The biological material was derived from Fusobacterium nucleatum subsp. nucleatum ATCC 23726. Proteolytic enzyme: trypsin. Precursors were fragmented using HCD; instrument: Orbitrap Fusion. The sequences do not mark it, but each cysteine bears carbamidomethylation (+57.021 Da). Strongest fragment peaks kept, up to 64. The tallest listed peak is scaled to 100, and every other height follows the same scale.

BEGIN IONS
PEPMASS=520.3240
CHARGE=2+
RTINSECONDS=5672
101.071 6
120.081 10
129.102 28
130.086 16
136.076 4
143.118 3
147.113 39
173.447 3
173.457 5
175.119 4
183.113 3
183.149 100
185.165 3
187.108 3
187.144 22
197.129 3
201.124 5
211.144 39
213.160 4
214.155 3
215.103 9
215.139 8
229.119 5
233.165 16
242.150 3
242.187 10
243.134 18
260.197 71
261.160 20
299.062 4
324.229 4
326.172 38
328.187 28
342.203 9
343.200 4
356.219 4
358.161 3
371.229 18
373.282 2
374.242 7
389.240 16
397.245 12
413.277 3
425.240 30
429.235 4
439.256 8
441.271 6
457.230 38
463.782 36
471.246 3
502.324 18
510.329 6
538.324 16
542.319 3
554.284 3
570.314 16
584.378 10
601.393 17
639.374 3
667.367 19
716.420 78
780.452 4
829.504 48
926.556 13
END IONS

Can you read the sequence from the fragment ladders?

The precursor's neutral mass is 1038.633 Da, given m/z 520.3240 and charge 2+.

Beginning at water plus a proton (19.018), read the y ions from the C-terminus:
y1 147.113: +128.095 = K
y2 260.197: +113.084 = L/I
y3 389.240: +129.043 = E
y4 502.324: +113.084 = L/I
y5 601.393: +99.069 = V
y6 716.420: +115.027 = D
y7 829.504: +113.084 = L/I
y8 926.556: +97.052 = P
Step from the final y ion to the whole peptide (MH+): 113.08 = L/I

b series read N-terminus first; origin at a proton (1.007):
b2 211.144: +210.137 = a gap that could be L/I + P
b3 324.229: +113.085 = L/I
b4 439.256: +115.027 = D
b5 538.324: +99.068 = V
b7 780.452: +242.128 = a gap that could be E + L/I, or K + N
What is left from the last b ion to MH+ less water: 241.18 = a gap that could be K + L/I

Record: peptide LPIDVIEIK, matched; mass 1038.632 Da, calculated. Caveat: nothing in these steps tells L from I.

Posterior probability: 99%
Annotation: 147.11: y1 +K | 260.20: y2 +I | 389.24: y3 +E | 502.32: y4 +I | 601.39: y5 +V | 716.42: y6 +D | 829.50: y7 +I | 926.56: y8 +P | 463.78: y8^2+ | 211.14: b2 +LP | 324.23: b3 +I | 439.26: b4 +D | 538.32: b5 +V | 780.45: b7 +IE | 129.10: y1-18 | 130.09: y1-17 | 242.19: y2-18 | 371.23: y3-18 | 183.15: a2 | 510.33: a5 | 185.17: int VI-28 | 187.11: int DV-28 | 201.12: int ID-28 | 213.16: int VI | 215.10: int DV | 215.14: int IE-28 | 229.12: int ID | 243.13: int IE | 326.17: int PID | 328.19: int IDV | 342.20: int VIE | 356.22: int IEI | 425.24: int PIDV | 441.27: int IDVI | 457.23: int DVIE | 667.37: int PIDVIE